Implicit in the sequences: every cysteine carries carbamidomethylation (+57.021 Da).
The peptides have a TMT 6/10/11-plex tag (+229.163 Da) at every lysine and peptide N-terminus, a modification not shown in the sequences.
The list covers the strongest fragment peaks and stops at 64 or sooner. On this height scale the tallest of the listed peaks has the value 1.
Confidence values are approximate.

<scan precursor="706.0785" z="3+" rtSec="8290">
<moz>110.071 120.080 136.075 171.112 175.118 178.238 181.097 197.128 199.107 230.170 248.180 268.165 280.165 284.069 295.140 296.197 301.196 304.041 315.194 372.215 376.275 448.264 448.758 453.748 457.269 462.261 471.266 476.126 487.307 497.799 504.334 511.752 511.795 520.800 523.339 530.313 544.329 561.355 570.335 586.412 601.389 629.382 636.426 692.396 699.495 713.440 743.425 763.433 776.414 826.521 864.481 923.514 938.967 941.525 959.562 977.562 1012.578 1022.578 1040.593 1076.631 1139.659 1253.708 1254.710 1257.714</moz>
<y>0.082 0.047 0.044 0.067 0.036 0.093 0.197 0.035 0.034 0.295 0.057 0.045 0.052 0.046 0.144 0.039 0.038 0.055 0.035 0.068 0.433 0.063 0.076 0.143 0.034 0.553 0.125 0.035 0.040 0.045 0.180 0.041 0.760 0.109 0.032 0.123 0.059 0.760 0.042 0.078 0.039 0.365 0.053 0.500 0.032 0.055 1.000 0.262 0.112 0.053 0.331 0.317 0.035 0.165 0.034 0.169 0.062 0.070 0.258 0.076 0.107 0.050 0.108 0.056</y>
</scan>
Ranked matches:
* VNSVNPTVVLTAMGQK (0.99)
Monoisotopic mass: 2115.2128 Da
Error: +0.4 ppm
Explained intensity: 62%
Bond coverage: 12 of 15
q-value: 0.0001
Neutral mass: 2115.214 Da
Stretches of unproven order: V1-S3, P6-T7
Explained peaks:
b5+: 743.43
y3+: 561.36
y4+: 692.40
y1+: 376.28
b4+: 629.38
y6+: 864.48
b7-H2O+: 923.51
cleaved tag: 230.17
y5+: 763.43
b8+: 1040.59
PT-H2O internal: 181.10
y2+: 504.33
y7+: 977.56
b7+: 941.53
b3+: 530.31
b9+: 1139.66
y8+: 1076.63
b8-H2O+: 1022.58
PT-CO internal: 171.11
y3-NH3+: 544.33
y2-NH3+: 487.31
a4+: 601.39
PT internal: 199.11
y7-H2O+: 959.56

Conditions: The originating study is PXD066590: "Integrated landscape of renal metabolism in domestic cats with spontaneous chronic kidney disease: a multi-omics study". The sample derives from Felis catus. Sample conditions: material: kidney medulla. Enzyme: trypsin. Instrument of acquisition: Orbitrap Fusion Lumos.